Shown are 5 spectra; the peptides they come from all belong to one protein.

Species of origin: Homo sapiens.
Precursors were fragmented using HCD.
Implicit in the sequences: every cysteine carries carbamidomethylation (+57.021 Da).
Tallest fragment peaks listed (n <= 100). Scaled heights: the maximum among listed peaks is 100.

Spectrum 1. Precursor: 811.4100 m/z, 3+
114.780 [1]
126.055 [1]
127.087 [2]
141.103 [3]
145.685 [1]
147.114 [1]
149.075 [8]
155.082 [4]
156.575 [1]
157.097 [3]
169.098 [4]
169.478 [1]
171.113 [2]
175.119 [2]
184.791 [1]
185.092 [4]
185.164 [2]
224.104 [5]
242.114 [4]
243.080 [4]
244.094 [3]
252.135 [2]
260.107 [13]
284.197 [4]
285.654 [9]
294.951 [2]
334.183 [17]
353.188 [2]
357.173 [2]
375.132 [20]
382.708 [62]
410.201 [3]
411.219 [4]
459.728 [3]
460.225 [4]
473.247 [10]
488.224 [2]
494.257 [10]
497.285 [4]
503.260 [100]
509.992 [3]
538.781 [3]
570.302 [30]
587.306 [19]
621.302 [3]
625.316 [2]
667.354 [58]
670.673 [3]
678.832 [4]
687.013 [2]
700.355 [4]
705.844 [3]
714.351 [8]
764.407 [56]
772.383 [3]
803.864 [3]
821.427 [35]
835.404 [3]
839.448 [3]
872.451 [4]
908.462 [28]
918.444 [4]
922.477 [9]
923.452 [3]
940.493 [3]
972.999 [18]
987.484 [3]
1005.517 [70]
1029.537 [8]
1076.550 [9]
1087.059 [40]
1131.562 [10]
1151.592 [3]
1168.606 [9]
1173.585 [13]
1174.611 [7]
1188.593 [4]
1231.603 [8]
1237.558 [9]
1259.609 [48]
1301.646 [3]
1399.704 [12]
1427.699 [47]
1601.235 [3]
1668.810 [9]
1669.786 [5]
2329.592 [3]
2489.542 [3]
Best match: MQDLTTIRGDGAPAPSGPPPPGSGR
P(correct): 99%
Fragment annotation: GP-CO internal = 127.087, AP-CO internal = 141.103, GP internal = 155.082, PS-CO internal = 157.097, AP internal = 169.098, y1 = 175.119, PS internal = 185.092, PSG-H2O internal = 224.104, PSG internal = 242.114, b2-NH3 = 243.080, QD internal = 244.094, GPP internal = 252.135, b2 = 260.107, y6^2 = 285.654, y7^2 = 334.183, b3 = 375.132, y8^2 = 382.708, PAPSG internal = 410.201, y9^2 = 411.219, a4 = 460.225, y5 = 473.247, b4 = 488.224, y11-H2O^2 = 494.257, y11^2 = 503.260, y12^2 = 538.781, y6 = 570.302, y13^2 = 587.306, b12-H2O^2 = 621.302, y7 = 667.354, b13^2 = 678.832, b14-NH3^2 = 705.844, b14^2 = 714.351, y8 = 764.407, y9 = 821.427, y10 = 908.462, y20^2 = 922.477, b19-NH3^2 = 923.452, y21^2 = 972.999, y11 = 1005.517, y22^2 = 1029.537, y12 = 1076.550, y23^2 = 1087.059, b10 = 1131.562, b12 = 1259.609, y15 = 1301.646, a14 = 1399.704, b14 = 1427.699, b17 = 1668.810

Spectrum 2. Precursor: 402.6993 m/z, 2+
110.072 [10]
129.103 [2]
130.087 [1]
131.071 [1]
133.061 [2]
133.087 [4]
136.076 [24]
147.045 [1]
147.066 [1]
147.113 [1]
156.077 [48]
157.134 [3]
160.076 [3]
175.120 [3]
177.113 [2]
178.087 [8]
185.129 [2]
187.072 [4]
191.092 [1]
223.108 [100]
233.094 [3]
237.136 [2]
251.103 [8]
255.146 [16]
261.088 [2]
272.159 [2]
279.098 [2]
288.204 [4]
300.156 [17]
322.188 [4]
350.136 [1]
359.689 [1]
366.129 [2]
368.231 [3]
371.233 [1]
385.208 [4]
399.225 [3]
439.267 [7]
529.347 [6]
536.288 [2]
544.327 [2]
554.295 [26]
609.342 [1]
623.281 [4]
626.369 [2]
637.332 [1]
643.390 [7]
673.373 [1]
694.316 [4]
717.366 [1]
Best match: SYDALVH
P(correct): 99%
Fragment annotation: imm H = 110.072, imm Y = 136.076, y1 = 156.077, AL-CO internal = 157.134, AL internal = 185.129, DA internal = 187.072, a2 = 223.108, b2-H2O = 233.094, y2-H2O = 237.136, b2 = 251.103, y2 = 255.146, YD internal = 279.098, DAL internal = 300.156, YDA internal = 350.136, b3 = 366.129, y3 = 368.231, DALV internal = 399.225, y4 = 439.267, y5-H2O = 536.288, y5 = 554.295, y6 = 717.366

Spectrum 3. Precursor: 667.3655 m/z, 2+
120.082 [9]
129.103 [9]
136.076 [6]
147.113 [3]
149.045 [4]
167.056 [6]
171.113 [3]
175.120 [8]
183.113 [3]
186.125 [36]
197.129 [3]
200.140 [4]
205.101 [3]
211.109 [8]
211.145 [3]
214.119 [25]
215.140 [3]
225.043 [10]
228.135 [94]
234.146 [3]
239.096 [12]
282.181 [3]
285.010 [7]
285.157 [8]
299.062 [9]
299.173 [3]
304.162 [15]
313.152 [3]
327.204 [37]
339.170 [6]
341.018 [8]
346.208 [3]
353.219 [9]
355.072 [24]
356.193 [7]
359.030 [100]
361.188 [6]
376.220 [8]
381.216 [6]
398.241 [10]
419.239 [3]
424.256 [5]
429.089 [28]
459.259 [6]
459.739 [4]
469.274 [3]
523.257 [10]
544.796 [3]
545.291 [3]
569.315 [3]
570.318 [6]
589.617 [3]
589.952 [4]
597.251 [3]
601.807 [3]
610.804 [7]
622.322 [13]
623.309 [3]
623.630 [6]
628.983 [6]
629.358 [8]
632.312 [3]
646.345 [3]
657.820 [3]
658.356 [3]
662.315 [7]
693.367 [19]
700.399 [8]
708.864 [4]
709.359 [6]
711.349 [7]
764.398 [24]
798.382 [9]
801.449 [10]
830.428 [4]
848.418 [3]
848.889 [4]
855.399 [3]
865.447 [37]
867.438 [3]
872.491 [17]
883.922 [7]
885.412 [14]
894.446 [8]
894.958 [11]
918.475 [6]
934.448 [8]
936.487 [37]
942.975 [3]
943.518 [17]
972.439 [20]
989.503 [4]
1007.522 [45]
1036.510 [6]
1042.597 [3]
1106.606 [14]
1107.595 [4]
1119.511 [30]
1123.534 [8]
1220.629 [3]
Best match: LNVAATAAVM[Oxidation]AASK
P(correct): 99%
Fragment annotation: y1-H2O = 129.103, y1 = 147.113, a2 = 200.140, b2-NH3 = 211.109, b2 = 228.135, y2 = 234.146, NVA internal = 285.157, b3 = 327.204, NVAA internal = 356.193, y4 = 376.220, b4-NH3 = 381.216, b4 = 398.241, y5-CH4SO = 459.259, y10-H2O^2 = 459.739, b5 = 469.274, y5 = 523.257, y12-H2O^2 = 544.796, y12-NH3^2 = 545.291, y6 = 622.322, precursor-H2O^2 = 658.356, y7 = 693.367, y8-CH4SO = 700.399, y8 = 764.398, y9-CH4SO = 801.449, y9-NH3 = 848.418, y9 = 865.447, y10-CH4SO = 872.491, y10-H2O = 918.475, y10 = 936.487, y11-CH4SO = 943.518, y11-H2O = 989.503, y11 = 1007.522, y12-CH4SO = 1042.597, y13 = 1220.629

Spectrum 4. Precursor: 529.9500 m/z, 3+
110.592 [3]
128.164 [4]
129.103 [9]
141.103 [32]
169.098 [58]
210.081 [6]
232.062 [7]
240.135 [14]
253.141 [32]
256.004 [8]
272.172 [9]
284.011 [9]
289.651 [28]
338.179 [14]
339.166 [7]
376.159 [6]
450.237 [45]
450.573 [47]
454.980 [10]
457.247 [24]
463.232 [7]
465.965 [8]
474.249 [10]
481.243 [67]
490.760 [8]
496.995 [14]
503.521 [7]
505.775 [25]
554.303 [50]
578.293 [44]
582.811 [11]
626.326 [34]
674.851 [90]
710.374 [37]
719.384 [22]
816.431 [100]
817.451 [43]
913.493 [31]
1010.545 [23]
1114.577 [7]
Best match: APAPSGPPPPGSGRASGK
P(correct): 99%
Fragment annotation: y1-H2O = 129.103, a2 = 141.103, b2 = 169.098, b3 = 240.135, PSGP internal = 339.166, y15^3 = 450.237, y15^3 13C = 450.573, y10^2 = 457.247, b6-H2O = 463.232, b6 = 481.243, y11^2 = 505.775, y12^2 = 554.303, b7 = 578.293, y13^2 = 582.811, y14^2 = 626.326, y15^2 = 674.851, y16^2 = 710.374, y8 = 719.384, y9 = 816.431, y10 = 913.493, y11 = 1010.545

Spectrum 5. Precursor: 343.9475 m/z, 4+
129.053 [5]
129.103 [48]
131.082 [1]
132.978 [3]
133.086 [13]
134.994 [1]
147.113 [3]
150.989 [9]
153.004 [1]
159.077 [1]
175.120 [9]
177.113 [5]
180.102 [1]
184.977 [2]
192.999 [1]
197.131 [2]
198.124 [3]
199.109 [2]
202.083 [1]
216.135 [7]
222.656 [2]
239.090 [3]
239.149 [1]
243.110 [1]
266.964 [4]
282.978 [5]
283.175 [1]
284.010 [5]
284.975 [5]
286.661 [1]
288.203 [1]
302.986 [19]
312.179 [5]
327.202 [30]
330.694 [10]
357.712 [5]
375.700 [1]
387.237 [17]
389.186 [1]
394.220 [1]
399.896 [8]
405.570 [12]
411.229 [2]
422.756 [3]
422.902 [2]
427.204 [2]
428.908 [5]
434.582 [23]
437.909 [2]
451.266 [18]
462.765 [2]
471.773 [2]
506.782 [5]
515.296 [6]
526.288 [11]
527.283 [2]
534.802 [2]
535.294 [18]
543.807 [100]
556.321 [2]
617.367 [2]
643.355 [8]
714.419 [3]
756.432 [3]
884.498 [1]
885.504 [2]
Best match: ASKGQGALSERLR
P(correct): 99%
Fragment annotation: a2 = 131.082, b2 = 159.077, y1 = 175.120, SK-H2O internal = 198.124, SK internal = 216.135, y3^2 = 222.656, GQG internal = 243.110, y2 = 288.203, y5^2 = 330.694, y6^2 = 387.237, y11^3 = 405.570, y7^2 = 422.756, y12^3 = 434.582, y8^2 = 451.266, y9-NH3^2 = 506.782, y9^2 = 515.296, y10-H2O^2 = 534.802, y10-NH3^2 = 535.294, y10^2 = 543.807, y4-NH3 = 556.321, y5-NH3 = 643.355, y6-NH3 = 756.432, y8-NH3 = 884.498

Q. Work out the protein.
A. Receptor expression-enhancing protein 1 (REEP1, Q9H902).

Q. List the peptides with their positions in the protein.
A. SYDALVH (114-120), LNVAATAAVMAASK (126-139), ASKGQGALSERLR (137-149), MQDLTTIRGDGAPAPSGPPPPGSGR (153-177), APAPSGPPPPGSGRASGK (164-181).

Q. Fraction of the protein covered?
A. Coverage by residue: 60 of 201 (30%).